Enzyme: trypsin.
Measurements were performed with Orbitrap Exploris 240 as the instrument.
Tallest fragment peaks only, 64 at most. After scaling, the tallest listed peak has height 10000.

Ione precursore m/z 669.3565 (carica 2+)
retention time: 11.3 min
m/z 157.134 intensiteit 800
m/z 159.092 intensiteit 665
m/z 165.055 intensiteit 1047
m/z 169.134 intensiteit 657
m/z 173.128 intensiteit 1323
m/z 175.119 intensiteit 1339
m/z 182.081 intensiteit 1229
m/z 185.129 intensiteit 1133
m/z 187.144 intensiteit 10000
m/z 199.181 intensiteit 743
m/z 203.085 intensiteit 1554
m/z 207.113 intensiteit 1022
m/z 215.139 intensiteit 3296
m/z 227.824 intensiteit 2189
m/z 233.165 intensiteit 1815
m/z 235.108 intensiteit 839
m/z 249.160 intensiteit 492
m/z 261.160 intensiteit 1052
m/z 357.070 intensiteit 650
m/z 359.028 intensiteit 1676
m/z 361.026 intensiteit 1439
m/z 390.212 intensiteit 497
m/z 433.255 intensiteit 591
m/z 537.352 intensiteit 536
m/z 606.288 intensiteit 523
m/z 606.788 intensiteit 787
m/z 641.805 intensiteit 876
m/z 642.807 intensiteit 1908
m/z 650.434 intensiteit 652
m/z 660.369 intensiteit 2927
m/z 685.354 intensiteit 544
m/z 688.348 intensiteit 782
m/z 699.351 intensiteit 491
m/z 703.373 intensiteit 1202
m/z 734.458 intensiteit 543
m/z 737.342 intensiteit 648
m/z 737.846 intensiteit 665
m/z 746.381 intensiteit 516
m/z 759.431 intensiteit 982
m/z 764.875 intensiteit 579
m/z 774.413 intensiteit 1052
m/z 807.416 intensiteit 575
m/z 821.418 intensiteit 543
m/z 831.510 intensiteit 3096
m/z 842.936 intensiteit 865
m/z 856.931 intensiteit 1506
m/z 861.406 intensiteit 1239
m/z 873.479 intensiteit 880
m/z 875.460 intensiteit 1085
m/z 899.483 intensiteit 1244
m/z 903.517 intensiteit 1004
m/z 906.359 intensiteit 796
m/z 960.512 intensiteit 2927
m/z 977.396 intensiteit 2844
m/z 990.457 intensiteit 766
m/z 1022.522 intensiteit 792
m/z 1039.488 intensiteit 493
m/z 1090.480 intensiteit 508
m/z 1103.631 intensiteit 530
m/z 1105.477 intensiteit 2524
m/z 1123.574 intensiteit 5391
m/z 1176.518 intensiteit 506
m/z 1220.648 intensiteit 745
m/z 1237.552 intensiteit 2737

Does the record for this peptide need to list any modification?
No, there is none to report.

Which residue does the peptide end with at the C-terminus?
Arginine (R).

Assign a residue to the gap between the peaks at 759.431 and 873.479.
Between the peaks lies a gap of 114.048, matching asparagine (N), for which the residue mass is 114.043.

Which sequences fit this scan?
TIYSNVSELVGR, probability 99%

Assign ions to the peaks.
y1 175.119
a2 187.144
b2 215.139
y6 660.369
y7 759.431
y8 873.479
y9 960.512
y10 1123.574
Another precursor seems to contribute: IAMFTAAEVAASR (2+), giving b2 185.129, y7 703.373, y8 774.413, y9 875.460, y10 1022.522